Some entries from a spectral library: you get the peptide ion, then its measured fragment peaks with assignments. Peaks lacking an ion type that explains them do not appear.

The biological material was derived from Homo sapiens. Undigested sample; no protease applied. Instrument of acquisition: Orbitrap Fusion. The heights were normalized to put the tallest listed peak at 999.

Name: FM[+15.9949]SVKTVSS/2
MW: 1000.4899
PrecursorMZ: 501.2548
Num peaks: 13
84.080 25 immonium K-NH3
106.050 17 y1
120.080 94 immonium F
175.071 11 y2-H2O
193.082 20 y2
295.111 19 b2
354.200 15 y7(2+)
463.199 10 b4-H2O
521.292 16 y5
707.392 51 y7
809.419 16 b7
854.427 16 y8
1001.502 999 prec
How sure: confident

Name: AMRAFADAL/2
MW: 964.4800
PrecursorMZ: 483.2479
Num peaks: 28
86.096 316 immonium L/I
112.087 17 immonium R-NH3
120.080 82 immonium F
132.102 274 y1
159.076 23 internal AD-CO
175.090 27 a2
185.128 11 y2-H2O
187.071 32 internal AD
191.118 21 internal AF-CO
203.085 21 b2
203.139 87 y2
219.113 13 internal AF
258.108 11 internal ADA
318.167 14 y3
342.159 37 b3-NH3
359.185 65 b3
413.196 34 b4-NH3
430.223 32 b4
549.298 90 a5
560.265 11 b5-NH3
577.293 122 b5
620.335 78 a6
648.329 126 b6
763.356 921 b7
806.398 118 a8
816.382 12 b8-H2O
834.393 999 b8
965.487 351 prec
How sure: confident

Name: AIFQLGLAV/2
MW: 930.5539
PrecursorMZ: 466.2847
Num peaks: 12
86.096 187 immonium L/I
118.086 13 y1
120.081 445 immonium F
157.134 263 a2
185.129 219 b2
332.197 133 b3
460.257 19 b4
555.330 16 b5-H2O
573.341 33 b5
600.373 999 y6
747.440 883 y7
931.562 222 prec
How sure: fairly confident

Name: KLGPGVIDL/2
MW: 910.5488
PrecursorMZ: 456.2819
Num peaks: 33
84.081 140 immonium K-NH3
86.096 716 immonium L/I
88.039 44 immonium D
127.087 29 internal GP-CO
132.102 416 y1
155.081 92 internal GP
212.103 63 internal GPG
224.176 18 b2-H2O
229.118 204 y2-H2O
242.187 64 b2
247.129 539 y2
254.150 87 internal PGV
299.208 49 b3
311.172 118 internal GPGV
325.187 29 internal LGPG
360.214 132 y3
367.234 28 internal PGVI
379.234 28 b4-NH3
396.261 109 b4
435.272 23 b5-H2O
453.282 60 b5
482.261 49 internal PGVID
524.356 133 a6
534.340 61 b6-H2O
552.351 700 b6
613.356 43 y6
637.440 132 a7
647.425 24 b7-H2O
652.367 21 y7-H2O
665.434 891 b7
670.377 103 y7
780.460 999 b8
911.556 913 prec
How sure: confident

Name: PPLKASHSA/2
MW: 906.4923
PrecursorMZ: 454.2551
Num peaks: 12
84.081 14 immonium K-NH3
86.096 11 immonium L/I
110.071 19 immonium H
177.087 12 y2
296.135 13 y3-H2O
409.729 13 b8(2+)
472.216 12 y5
600.310 18 y6
713.395 11 y7
731.418 22 b7
810.445 83 y8
907.499 999 prec
How sure: confident

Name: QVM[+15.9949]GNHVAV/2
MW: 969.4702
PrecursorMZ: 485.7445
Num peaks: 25
84.044 16 immonium Q-NH3
110.071 95 immonium H
118.086 74 y1
171.113 17 y2-H2O
189.123 42 y2
200.139 51 a2
210.124 12 b2-H2O
228.134 16 b2
309.131 36 internal GNH
358.144 64 b3-NH3
391.685 25 b7(2+)
408.198 19 internal GNHV
418.198 27 b8-H2O(2+)
418.692 37 b8-NH3(2+)
456.165 27 internal M[+15.9949]GNH
596.316 30 y6
665.282 208 b6-H2O
666.269 32 b6-NH3
683.290 31 b6
743.354 84 y7
764.350 75 b7-H2O
765.340 42 b7-NH3
836.373 83 b8-NH3
853.398 67 b8
970.477 999 prec
How sure: confident